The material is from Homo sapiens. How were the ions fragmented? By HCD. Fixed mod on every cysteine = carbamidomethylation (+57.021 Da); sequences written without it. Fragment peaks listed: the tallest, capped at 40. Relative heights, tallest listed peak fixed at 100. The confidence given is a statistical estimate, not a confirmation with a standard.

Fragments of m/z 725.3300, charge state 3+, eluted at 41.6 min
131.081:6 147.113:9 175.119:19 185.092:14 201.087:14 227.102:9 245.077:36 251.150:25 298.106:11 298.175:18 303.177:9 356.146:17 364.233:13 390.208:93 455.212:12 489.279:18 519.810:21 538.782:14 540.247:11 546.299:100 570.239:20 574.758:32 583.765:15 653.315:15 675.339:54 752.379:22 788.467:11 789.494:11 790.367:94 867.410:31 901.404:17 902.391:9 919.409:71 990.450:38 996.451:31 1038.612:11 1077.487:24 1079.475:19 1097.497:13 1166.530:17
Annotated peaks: y1 at 175.119, y2 at 303.177, y3 at 390.208, y4 at 489.279, y5 at 546.299, y6 at 675.339, y7 at 790.367, y8 at 919.409, y9 at 990.450, y10 at 1077.487, b2 at 185.092, b3 at 298.175, b6 at 653.315, b7 at 752.379, b8 at 867.410, b9 at 996.451, b10 at 1097.497, y8-H2O at 901.404, y8-NH3 at 902.391, b11-H2O at 1166.530, internal-AE at 201.087, internal-PE at 227.102, internal-DE at 245.077, internal-PEE at 356.146, internal-PEEV at 455.212, internal-PEEVD at 570.239
Candidates, best first:
- SPLPEEVDETSAEDEGVSQR	99%
Elemental formula: C88H140N24O40; Theoretical neutral mass: 2172.9659 Da; Precursor error: +1.1 ppm; Matched intensity: 80%; Protein: Chloride intracellular channel protein 1 (CLIC1, O00299); Residues: 146-165; Organism: Homo sapiens; Residues whose order the peaks leave open: S1-P2, P4-E6